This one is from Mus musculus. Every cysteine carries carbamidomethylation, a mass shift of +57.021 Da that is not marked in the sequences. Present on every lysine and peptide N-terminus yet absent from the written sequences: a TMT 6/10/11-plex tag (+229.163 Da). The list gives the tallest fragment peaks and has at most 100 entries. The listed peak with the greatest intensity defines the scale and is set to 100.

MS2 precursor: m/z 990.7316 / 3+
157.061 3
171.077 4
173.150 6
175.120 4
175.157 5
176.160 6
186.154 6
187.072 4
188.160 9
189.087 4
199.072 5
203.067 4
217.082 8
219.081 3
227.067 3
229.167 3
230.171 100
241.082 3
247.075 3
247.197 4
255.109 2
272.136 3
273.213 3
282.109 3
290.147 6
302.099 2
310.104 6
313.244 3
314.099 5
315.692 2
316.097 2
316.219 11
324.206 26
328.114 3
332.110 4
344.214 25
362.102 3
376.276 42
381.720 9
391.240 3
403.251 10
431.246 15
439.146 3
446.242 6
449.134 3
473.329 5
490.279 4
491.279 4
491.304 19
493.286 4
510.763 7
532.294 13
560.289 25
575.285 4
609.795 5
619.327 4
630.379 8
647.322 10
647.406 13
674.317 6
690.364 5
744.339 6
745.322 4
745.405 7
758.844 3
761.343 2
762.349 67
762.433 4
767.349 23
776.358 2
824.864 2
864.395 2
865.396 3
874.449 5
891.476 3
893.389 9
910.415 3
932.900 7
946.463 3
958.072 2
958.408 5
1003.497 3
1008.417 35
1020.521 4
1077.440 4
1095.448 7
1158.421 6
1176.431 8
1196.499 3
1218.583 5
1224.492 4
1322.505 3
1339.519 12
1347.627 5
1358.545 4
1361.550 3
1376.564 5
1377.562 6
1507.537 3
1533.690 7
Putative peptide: NSESDMDSEDGEES[Phospho]EEEDRDK, probability 99%
Modified residues: phosphorylation on S14
Intensity explained: 80%
Protein: Myb-binding protein 1A (Mybbp1a, Q7TPV4)
Species: Mus musculus
Order not fixed by the main ion series: G11-S14
Annotation: {"cleaved tag": 230.171, "b5": 762.349, "y1": 376.276, "b7": 1008.417, "y3++": 324.206, "b1": 344.214, "b3": 560.289, "y11-H3PO4++": 767.349, "y2": 491.304, "b2": 431.246, "y3": 647.406, "a3": 532.294, "b10": 1339.519, "a1": 316.219, "b4": 647.322, "a2": 403.251, "y4++": 381.720, "b6": 893.389, "y3-NH3": 630.379, "int SE": 217.082, "y6++": 510.763, "y11-H3PO4": 1533.690, "y4-NH3": 745.405, "b8": 1095.448, "y14-H3PO4++": 932.900, "y5++": 446.242, "y9-H3PO4++": 674.317, "b5-H2O": 744.339, "int SE-H2O": 199.072, "y8-H3PO4": 1218.583, "y9-H3PO4": 1347.627, "int ESD-H2O": 314.099, "precursor-H3PO4+++ 13C": 958.408, "y8-H3PO4++": 609.795, "y5-NH3": 874.449, "b9": 1224.492, "y4": 762.433, "b5-NH3": 745.322, "a4": 619.327, "int GE": 187.072, "y6": 1020.521, "int ESD": 332.110, "int SE-CO": 189.087, "b8-H2O": 1077.440, "y7++": 575.285, "int SD": 203.067, "a6": 865.396, "int DM": 247.075, "a9": 1196.499, "int DR": 272.136, "int DM-CO": 219.081, "y6-NH3": 1003.497, "int SDMD": 449.134, "int DMD": 362.102, "y5": 891.476, "precursor-H3PO4+++": 958.072, "y3-NH3++": 315.692, "y12-H3PO4++": 824.864, "int EDG": 302.099}